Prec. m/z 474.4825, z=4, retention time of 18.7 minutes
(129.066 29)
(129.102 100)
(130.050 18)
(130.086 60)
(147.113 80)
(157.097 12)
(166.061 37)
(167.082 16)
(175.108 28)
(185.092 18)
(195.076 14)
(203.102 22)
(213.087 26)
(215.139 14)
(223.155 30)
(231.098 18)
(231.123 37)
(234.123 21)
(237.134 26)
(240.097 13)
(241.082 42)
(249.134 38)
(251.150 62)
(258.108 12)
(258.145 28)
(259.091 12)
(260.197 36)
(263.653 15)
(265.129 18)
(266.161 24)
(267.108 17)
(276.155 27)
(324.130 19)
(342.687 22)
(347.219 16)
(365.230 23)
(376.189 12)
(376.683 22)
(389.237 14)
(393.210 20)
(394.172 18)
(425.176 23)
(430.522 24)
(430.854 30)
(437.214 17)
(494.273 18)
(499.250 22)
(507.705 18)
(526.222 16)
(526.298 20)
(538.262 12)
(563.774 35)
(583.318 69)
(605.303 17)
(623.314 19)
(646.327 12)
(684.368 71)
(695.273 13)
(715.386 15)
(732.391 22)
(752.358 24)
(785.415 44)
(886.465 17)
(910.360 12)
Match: KHVEEEQETTTGHELK
Confidence: confident, 99%
Modified residues: none
Elemental formula: C79H127N23O31
Precursor error: -3.1 ppm
Backbone bonds with an ion: 13 of 15
Protein: Uncharacterized protein (AXG93_4360s1130, A0A176W1C0)
Location: 225-240
Species: Marchantia polymorpha
Interpreted peaks: 129.102 is y1-18 | 130.086 is y1-17 | 147.113 is y1 | 175.108 is internal TT-28 | 185.092 is internal TT-18 | 203.102 is internal TT | 213.087 is internal ET-18 | 231.098 is internal ET | 237.134 is internal HV | 240.097 is internal EQ-18 | 241.082 is internal EE-18 | 249.134 is b2-17 | 258.108 is internal EQ | 259.091 is internal EE | 260.197 is y2 | 263.653 is y4(2+) | 266.161 is b2 | 267.108 is internal HE | 324.130 is internal GHE | 342.687 is y6(2+) | 347.219 is b3-18 | 365.230 is b3 | 376.683 is b6(2+) | 389.237 is y3 | 393.210 is y7(2+) | 425.176 is internal TGHE | 437.214 is internal GHEL | 494.273 is b4 | 499.250 is y9-18(2+) | 526.298 is y4 | 563.774 is y10-17(2+) | 583.318 is y5 | 605.303 is b5-18 | 623.314 is b5 | 684.368 is y6 | 752.358 is b6 | 785.415 is y7 | 886.465 is y8

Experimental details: The sample was prepared from Marchantia polymorpha. The enzyme used for digestion was trypsin. Instrument: Orbitrap Exploris 480 (fragmentation by HCD).